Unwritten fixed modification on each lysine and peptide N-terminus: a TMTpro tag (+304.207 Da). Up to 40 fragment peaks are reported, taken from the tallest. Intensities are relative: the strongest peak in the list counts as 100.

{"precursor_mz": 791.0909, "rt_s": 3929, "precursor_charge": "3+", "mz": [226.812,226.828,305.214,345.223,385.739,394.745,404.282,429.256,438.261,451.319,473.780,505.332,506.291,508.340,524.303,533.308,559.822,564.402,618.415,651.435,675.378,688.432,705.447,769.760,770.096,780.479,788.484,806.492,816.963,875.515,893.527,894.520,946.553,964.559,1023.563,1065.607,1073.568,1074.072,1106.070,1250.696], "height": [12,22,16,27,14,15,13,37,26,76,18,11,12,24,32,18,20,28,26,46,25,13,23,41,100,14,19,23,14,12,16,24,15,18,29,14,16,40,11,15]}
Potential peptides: {"SAM(ox)EPVWNGKEFVPR": "60%"}
Explained peaks: 1250.696 [y8] | 816.963 [y11^2 +PVW] | 769.760 [precursor-CH4SO^3] | 305.214 [intact tag] | 770.096 [precursor-CH4SO^3 isotope]
Another precursor seems to contribute: VTLSTSATANVENESLK, 3+, precursor 791.44. Ions: 451.319 [y1] | 505.332 [b2] | 564.402 [y2] | 618.415 [b3] | 651.435 [y3] | 705.447 [b4] | 780.479 [y4] | 806.492 [b5] | 893.527 [b6] | 894.520 [y5] | 964.559 [b7] | 1023.563 [y6] | 1065.607 [b8]

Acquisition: The proteins underwent trypsin digestion. Run on Orbitrap Fusion Lumos.